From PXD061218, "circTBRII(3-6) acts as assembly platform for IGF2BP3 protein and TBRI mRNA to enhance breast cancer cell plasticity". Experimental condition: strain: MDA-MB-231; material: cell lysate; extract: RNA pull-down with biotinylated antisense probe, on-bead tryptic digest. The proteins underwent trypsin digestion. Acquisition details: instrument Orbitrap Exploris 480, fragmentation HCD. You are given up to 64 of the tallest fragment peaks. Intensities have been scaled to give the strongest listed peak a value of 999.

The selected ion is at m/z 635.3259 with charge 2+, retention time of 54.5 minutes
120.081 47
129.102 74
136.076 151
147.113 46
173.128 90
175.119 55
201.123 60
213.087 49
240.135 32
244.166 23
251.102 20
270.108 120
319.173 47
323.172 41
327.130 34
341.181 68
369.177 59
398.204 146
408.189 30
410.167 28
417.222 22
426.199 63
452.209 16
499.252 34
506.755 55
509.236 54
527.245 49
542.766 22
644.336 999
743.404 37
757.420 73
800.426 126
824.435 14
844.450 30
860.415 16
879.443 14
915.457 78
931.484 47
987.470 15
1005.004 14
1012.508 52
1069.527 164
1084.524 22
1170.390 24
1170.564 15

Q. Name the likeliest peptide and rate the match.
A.
  VTGPDGVPVEGSR - 0.99

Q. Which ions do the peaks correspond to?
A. a(2) (173.13) | y(1) (175.12) | b(2) (201.12) | internal PD (213.09) | b(3)-H2O (240.14) | internal GPD (270.11) | y(3) (319.17) | internal GPDG (327.13) | internal PDGV (369.18) | b(5)-H2O (452.21) | a(6) (499.25) | y(10) 2+ (506.76) | b(6)-H2O (509.24) | b(6) (527.25) | y(6) (644.34) | y(7) (743.40) | y(8) (800.43) | y(9) (915.46) | y(10) (1012.51) | y(11) (1069.53) | y(12) (1170.56)